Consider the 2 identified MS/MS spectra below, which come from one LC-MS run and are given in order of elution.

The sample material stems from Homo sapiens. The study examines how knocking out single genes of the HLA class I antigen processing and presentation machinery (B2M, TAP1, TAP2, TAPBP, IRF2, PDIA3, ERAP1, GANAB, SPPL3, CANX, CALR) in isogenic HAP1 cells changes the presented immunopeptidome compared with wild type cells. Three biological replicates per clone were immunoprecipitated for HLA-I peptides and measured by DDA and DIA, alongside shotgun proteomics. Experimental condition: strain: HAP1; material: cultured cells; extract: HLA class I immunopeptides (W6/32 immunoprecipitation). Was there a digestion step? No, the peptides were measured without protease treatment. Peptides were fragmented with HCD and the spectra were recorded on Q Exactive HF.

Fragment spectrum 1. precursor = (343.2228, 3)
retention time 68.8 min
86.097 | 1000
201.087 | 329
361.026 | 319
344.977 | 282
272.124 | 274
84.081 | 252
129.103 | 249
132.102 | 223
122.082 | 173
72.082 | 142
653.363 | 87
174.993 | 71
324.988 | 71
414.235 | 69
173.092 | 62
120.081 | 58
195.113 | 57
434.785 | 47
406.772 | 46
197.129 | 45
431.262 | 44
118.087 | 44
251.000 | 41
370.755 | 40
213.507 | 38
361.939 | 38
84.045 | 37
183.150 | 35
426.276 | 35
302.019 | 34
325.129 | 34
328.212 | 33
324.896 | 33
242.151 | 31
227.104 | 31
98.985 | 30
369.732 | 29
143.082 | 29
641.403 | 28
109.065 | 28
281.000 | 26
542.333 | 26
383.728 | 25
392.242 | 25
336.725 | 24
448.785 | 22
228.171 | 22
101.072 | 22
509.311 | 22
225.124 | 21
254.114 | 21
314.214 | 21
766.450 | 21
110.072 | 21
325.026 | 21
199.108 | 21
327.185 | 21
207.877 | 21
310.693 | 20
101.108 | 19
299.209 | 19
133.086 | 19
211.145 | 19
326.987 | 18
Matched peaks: 132.102 (y1); 228.171 (b2); 299.209 (b3); 414.235 (b4); 542.333 (b5); 328.212 (b6²⁺); 392.242 (b7²⁺); 448.785 (b8²⁺); 211.145 (b2-NH3); 199.108 (b4-NH3²⁺); 766.450 (b7-NH3); 383.728 (b7-NH3²⁺); 101.108 (a1); 72.082 (immonium V); 84.045 (immonium Q-NH3); 84.081 (immonium K-NH3); 86.097 (immonium L/I); 101.072 (immonium Q)
Candidate: KVADKIQLI, confident
Mods: none | Chemical formula: C47H86N12O13 | Stretches of unproven order: K1-V2

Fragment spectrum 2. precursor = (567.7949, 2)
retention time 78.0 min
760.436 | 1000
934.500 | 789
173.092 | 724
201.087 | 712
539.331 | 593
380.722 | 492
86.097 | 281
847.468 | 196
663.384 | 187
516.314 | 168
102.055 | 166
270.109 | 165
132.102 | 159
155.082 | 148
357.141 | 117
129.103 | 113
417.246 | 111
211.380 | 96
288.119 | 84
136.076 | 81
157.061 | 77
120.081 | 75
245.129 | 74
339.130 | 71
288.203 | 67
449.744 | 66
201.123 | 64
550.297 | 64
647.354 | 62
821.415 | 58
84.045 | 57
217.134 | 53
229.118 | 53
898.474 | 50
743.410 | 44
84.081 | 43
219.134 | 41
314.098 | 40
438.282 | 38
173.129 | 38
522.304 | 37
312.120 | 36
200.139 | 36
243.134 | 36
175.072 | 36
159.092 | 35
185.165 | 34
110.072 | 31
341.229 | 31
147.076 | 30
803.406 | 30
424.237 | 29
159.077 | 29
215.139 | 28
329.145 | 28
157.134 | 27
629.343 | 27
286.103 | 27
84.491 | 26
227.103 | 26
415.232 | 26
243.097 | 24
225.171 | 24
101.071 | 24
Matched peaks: 132.102 (y1); 288.203 (y2); 417.246 (y3); 516.314 (y4); 663.384 (y5); 760.436 (y6); 380.722 (y6²⁺); 847.468 (y7); 424.237 (y7²⁺); 934.500 (y8); 201.087 (b2); 288.119 (b3); 743.410 (y6-NH3); 415.232 (y7-H2O²⁺); 270.109 (b3-H2O); 357.141 (b4-H2O); 173.092 (a2); 147.076 (internal-SS-CO); 157.061 (internal-SS-H2O); 175.072 (internal-SS); 201.123 (internal-VE-CO); 217.134 (internal-PF-CO); 229.118 (internal-VE); 245.129 (internal-PF); 629.343 (internal-PFVER); 84.045 (immonium E-H2O); 86.097 (immonium L/I); 102.055 (immonium E); 120.081 (immonium F)
Candidate: AESSPFVERL, confident
Mods: none | Chemical formula: C50H79N13O17 | Source protein: Endoplasmin (HSP90B1, P14625) | Protein's organism: Homo sapiens | Stretches of unproven order: A1-E2